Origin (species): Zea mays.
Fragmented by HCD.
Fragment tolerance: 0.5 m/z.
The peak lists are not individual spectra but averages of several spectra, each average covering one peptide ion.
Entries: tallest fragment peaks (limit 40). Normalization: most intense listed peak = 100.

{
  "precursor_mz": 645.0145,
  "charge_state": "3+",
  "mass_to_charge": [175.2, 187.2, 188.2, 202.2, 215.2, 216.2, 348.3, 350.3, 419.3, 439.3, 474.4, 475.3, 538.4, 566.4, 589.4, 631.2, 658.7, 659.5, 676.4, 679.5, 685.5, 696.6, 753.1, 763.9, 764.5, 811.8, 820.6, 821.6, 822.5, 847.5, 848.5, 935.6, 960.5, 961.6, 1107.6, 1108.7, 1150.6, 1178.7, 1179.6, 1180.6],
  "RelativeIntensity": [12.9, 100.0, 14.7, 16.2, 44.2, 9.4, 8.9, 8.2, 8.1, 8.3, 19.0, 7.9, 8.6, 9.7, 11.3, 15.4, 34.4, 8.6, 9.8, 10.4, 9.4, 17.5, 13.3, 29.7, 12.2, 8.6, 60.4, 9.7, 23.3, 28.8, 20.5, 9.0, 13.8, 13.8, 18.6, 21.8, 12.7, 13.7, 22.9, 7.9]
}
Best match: NSNILLQNTIHFVTYR [0.99]
Intensity explained: 24%; Stretches of unproven order: N1-S2, N3-I4, L6-Q7, N8-T9, T14-Y15
Ions assigned:
y1	175.2
y3	439.3
y4	538.4
y5	685.5
y6	822.5
y7	935.6
y9	1150.6
y11(2+)	696.6
y12(2+)	753.1
b2	202.2
b4(2+)	215.2